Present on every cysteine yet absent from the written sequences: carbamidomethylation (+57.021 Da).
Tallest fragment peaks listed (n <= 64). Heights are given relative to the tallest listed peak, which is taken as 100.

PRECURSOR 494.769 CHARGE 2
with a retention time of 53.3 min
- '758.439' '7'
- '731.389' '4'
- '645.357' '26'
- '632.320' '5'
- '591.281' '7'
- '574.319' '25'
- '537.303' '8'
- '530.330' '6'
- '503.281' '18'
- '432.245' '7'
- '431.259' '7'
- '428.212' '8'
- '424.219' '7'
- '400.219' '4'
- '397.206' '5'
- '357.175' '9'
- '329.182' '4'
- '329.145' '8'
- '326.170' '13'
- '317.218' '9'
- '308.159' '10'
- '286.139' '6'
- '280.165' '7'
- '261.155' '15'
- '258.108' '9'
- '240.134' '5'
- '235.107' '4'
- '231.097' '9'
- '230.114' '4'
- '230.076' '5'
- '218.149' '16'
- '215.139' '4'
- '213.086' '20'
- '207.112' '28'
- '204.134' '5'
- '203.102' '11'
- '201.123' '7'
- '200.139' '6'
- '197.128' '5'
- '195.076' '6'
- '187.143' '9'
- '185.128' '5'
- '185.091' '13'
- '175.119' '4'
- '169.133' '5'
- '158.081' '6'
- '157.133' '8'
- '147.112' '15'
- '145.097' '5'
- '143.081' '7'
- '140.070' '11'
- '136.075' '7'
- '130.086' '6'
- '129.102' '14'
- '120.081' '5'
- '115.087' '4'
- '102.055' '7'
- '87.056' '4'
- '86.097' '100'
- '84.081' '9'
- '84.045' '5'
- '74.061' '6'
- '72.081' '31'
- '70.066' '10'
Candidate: ETLAAADVAK
Confidence in the match: 99%
Modifications: none
Explained intensity: 67%
Backbone bonds with an ion: 8 of 9
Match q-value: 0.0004
Annotated peaks:
- '758.439' '7' = y(8)
- '731.389' '4' = unknown
- '645.357' '26' = y(7)
- '632.320' '5' = unknown
- '591.281' '7' = unknown
- '574.319' '25' = y(6)
- '537.303' '8' = unknown
- '530.330' '6' = unknown
- '503.281' '18' = y(5)
- '432.245' '7' = y(4)
- '431.259' '7' = unknown
- '428.212' '8' = unknown
- '424.219' '7' = unknown
- '400.219' '4' = unknown
- '397.206' '5' = b(4)-H2O
- '357.175' '9' = int. AADV
- '329.182' '4' = unknown
- '329.145' '8' = int. AAAD
- '326.170' '13' = b(3)-H2O
- '317.218' '9' = y(3)
- '308.159' '10' = unknown
- '286.139' '6' = int. ADV
- '280.165' '7' = unknown
- '261.155' '15' = unknown
- '258.108' '9' = int. AAD
- '240.134' '5' = unknown
- '235.107' '4' = unknown
- '231.097' '9' = b(2)
- '230.114' '4' = unknown
- '230.076' '5' = unknown
- '218.149' '16' = y(2)
- '215.139' '4' = int. TL
- '213.086' '20' = b(2)-H2O
- '207.112' '28' = unknown
- '204.134' '5' = unknown
- '203.102' '11' = a(2)
- '201.123' '7' = y(2)-NH3
- '200.139' '6' = y(2)-H2O
- '197.128' '5' = int. TL-H2O
- '195.076' '6' = unknown
- '187.143' '9' = int. TL-CO
- '185.128' '5' = int. LA
- '185.091' '13' = unknown
- '175.119' '4' = unknown
- '169.133' '5' = unknown
- '158.081' '6' = unknown
- '157.133' '8' = int. LA-CO
- '147.112' '15' = y(1)
- '145.097' '5' = unknown
- '143.081' '7' = int. AA
- '140.070' '11' = unknown
- '136.075' '7' = unknown
- '130.086' '6' = y(1)-NH3
- '129.102' '14' = y(1)-H2O
- '120.081' '5' = unknown
- '115.087' '4' = int. AA-CO
- '102.055' '7' = a(1)
- '87.056' '4' = unknown
- '86.097' '100' = L/I immonium
- '84.081' '9' = K-NH3 immonium
- '84.045' '5' = E-H2O immonium
- '74.061' '6' = T immonium
- '72.081' '31' = V immonium
- '70.066' '10' = unknown

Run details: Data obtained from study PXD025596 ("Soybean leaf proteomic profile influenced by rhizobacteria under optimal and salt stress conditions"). Organism: Glycine max. Experimental condition: material: leaf; setting: growth chamber, vermiculite; time: 28 days after planting. Enzymatic digestion was performed using trypsin. The spectra were recorded on Q Exactive HF.